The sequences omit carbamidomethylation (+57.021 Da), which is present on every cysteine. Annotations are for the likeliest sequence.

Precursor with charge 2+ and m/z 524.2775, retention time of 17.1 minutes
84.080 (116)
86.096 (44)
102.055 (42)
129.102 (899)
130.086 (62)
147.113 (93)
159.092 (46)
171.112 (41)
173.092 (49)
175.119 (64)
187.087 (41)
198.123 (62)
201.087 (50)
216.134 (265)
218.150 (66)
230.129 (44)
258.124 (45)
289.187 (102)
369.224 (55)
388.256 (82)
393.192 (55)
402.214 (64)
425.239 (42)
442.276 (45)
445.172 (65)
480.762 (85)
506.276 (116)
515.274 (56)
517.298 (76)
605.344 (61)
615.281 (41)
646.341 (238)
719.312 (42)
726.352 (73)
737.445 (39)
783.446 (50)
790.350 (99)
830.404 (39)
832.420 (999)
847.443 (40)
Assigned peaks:
147.113: y1
218.150: y2
289.187: y3
388.256: y4
517.298: y5
646.341: y6
832.420: y7
480.762: y8^2+
216.134: b2
402.214: b3
830.404: b7
129.102: y1-18
130.086: y1-17
198.123: b2-18
515.274: p-18^2+
171.112: internal VA
445.172: internal WEE
84.080: K-17 immonium
102.055: E immonium
159.092: W immonium
What it could be:
- SKWEEVAAK - 99%
Chemical formula: C47H74N12O15; Share of listed intensity explained: 76%; Bond coverage: 8 of 8; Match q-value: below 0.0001; Source protein: SPOC domain-containing protein (TGME49_224720, S8G5M4); Protein's organism: Toxoplasma gondii; Stretches of unproven order: none

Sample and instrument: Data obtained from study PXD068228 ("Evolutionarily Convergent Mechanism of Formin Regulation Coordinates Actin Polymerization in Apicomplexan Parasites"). Sample: Toxoplasma gondii ME49. The sample: strain: ME49; extract: in-gel tryptic digest. The digest was prepared with trypsin. Instrument: Orbitrap Eclipse.